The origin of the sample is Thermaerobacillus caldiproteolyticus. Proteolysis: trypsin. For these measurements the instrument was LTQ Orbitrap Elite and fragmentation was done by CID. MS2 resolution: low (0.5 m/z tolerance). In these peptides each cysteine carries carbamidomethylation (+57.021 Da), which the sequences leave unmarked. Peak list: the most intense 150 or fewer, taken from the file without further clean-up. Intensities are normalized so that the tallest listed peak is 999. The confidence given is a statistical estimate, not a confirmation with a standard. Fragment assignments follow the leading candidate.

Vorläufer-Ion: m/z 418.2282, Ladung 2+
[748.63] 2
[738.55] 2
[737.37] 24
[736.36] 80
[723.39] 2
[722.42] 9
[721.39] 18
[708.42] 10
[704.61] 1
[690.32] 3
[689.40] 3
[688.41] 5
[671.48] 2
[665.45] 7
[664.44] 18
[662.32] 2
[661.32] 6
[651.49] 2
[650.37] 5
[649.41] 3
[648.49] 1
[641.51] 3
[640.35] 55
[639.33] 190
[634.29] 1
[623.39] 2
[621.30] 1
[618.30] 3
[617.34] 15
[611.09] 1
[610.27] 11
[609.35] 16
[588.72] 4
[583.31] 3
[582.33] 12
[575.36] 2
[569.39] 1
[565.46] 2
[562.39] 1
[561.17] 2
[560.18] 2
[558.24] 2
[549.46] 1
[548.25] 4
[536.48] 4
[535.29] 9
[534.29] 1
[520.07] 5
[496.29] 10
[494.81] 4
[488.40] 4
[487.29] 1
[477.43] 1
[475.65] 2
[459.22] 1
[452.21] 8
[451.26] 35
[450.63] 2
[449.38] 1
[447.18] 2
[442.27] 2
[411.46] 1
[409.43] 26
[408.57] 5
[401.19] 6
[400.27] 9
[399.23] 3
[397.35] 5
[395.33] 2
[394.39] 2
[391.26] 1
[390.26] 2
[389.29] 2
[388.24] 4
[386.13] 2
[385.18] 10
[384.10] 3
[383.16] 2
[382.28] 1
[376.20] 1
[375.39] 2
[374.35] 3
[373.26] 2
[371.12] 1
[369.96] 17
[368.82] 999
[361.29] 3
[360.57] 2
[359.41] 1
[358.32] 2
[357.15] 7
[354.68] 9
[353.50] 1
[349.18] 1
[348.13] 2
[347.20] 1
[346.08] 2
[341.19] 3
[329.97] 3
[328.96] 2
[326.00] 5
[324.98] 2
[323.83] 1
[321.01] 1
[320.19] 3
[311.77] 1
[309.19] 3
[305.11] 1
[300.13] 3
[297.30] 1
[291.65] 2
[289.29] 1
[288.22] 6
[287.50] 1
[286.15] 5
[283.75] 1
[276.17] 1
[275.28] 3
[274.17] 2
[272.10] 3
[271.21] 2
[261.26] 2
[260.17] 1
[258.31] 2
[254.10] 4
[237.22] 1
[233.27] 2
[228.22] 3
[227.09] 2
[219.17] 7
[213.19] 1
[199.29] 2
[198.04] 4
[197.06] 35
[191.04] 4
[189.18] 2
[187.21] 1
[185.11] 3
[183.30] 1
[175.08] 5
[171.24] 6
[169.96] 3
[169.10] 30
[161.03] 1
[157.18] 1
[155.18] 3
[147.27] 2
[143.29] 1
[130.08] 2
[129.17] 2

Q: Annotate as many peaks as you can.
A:
mz,ion
451.26,y3
639.33,y5
736.36,y6
368.82,y6^2+
197.06,b2
169.10,a2
409.43,precursor-18^2+
452.21,y3 isotope
640.35,y5 isotope
737.37,y6 isotope

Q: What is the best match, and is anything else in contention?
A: VPGMYLR
Chance of being right: 99%
Also possible: -

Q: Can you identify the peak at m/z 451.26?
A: Peak at m/z 451.26, assigned y3: the last 3 residues (YLR), charge 1+.

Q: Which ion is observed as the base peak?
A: Ion y6^2+ is the peak at m/z 368.82: the last 6 residues (PGMYLR), charge 2+.

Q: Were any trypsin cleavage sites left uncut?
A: None.

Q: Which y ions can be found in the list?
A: y3, y5 and y6.